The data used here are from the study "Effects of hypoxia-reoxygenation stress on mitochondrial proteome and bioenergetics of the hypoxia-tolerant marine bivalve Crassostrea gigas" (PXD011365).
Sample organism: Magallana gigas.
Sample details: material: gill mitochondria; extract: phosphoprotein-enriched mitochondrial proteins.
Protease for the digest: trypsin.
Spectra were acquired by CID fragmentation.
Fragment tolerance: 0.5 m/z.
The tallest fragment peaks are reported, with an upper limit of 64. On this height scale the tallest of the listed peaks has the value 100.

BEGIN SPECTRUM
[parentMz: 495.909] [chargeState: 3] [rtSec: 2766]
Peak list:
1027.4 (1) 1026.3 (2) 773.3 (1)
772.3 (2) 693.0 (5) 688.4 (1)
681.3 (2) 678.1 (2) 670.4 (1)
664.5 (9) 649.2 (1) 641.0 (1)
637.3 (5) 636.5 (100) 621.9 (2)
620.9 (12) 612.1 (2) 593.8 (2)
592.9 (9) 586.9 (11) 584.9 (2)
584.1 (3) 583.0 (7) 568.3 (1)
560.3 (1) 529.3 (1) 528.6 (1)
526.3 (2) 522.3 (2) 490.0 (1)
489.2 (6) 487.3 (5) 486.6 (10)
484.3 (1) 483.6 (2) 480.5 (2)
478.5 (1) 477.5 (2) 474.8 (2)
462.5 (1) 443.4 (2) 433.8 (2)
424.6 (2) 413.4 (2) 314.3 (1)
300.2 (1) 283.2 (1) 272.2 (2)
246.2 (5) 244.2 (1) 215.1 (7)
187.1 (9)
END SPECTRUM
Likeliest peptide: TLVEESEHAEDVK
How sure: firm
Also possible: -
Calculated mass: 1484.6995 Da; Intensity explained: 58%; Bond coverage: 4 of 12; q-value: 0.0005
Marked peaks: {"y11 2+": 636.5, "b11 2+": 620.9, "y10 2+": 586.9, "a2": 187.1, "b2": 215.1, "y12 2+": 693.0, "y2": 246.2, "y11 3+": 424.6}